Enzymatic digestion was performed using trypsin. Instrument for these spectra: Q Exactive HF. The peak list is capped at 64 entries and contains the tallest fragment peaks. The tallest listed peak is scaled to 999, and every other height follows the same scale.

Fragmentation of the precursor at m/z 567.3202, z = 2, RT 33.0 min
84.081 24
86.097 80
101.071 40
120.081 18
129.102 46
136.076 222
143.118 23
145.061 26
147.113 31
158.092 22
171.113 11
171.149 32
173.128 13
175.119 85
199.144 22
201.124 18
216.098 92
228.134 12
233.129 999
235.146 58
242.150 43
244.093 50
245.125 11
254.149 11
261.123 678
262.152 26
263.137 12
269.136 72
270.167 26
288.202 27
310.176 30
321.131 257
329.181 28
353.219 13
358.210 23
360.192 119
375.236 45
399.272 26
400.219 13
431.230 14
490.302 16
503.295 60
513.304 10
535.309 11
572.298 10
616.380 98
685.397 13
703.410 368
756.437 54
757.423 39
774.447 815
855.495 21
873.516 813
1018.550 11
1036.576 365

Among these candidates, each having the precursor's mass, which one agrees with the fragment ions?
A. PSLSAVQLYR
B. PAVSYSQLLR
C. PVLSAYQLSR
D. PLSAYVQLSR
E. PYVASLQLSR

Select E (PYVASLQLSR). The counts of b and y ions that match are 2 for A, 4 for B, 5 for C, 5 for D and 12 for E.

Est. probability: 0.99
Fragment matches: imm. L/I = 86.10 | imm. Q = 101.07 | imm. Y = 136.08 | internal VA-CO = 143.12 | y1-NH3 = 158.09 | internal VA = 171.11 | internal SL-CO = 173.13 | y1 = 175.12 | internal SL = 201.12 | a2 = 233.13 | internal YV-CO = 235.15 | internal LQ = 242.15 | y2-NH3 = 245.13 | b2 = 261.12 | y2 = 262.15 | internal YV = 263.14 | internal SLQ = 329.18 | y3-NH3 = 358.21 | b3 = 360.19 | y3 = 375.24 | internal ASLQ = 400.22 | b4 = 431.23 | y4 = 503.30 | y5 = 616.38 | y6-H2O = 685.40 | y6 = 703.41 | y7-H2O = 756.44 | y7-NH3 = 757.42 | y7 = 774.45 | y8 = 873.52 | y9 = 1036.58